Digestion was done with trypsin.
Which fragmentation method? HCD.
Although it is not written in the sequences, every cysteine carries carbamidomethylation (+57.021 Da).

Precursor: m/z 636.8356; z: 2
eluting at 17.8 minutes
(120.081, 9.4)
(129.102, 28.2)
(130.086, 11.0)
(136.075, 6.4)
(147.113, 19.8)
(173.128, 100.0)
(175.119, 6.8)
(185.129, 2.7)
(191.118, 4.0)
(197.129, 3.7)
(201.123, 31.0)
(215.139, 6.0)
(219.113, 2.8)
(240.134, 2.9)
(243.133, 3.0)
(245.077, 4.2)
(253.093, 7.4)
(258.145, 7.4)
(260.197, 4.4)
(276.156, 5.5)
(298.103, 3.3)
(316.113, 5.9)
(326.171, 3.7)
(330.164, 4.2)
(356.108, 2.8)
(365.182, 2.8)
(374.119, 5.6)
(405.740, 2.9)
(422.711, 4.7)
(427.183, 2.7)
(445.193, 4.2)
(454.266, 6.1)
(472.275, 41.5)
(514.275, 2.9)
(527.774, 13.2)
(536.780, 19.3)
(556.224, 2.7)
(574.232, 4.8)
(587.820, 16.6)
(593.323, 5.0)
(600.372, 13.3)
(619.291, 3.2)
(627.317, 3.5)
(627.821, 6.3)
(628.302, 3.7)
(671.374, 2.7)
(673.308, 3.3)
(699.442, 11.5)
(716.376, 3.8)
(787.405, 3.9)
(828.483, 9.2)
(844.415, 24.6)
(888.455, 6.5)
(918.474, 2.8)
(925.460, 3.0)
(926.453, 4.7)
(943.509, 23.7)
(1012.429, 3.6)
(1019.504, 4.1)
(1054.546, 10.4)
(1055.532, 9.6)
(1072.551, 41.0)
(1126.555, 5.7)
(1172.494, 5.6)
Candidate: SIEDEVKPVEK
Chance of being right: 99%
Modifications: none
Calculated monoisotopic mass: 1271.6609 Da
Precursor mass error: -3.3 ppm
Intensity explained: 74%
Backbone bonds with an ion: 9 of 10
Interpreted peaks: 129.102 y1-H2O, 130.086 y1-NH3, 147.113 y1, 173.128 a2, 197.129 int PV, 201.123 b2, 215.139 int IE-CO, 243.133 int IE, 245.077 int ED, 258.145 y2-H2O, 276.156 y2, 326.171 int PVE, 330.164 b3, 356.108 int EDE-H2O, 374.119 int EDE, 405.740 y7-H2O²⁺, 427.183 b4-H2O, 445.193 b4, 454.266 y4-H2O, 472.275 y4, 527.774 y9-H2O²⁺, 536.780 y9²⁺, 556.224 b5-H2O, 574.232 b5, 593.323 y10²⁺, 600.372 y5, 673.308 b6, 699.442 y6, 828.483 y7, 943.509 y8, 1054.546 y9-H2O, 1055.532 y9-NH3, 1072.551 y9, 1126.555 b10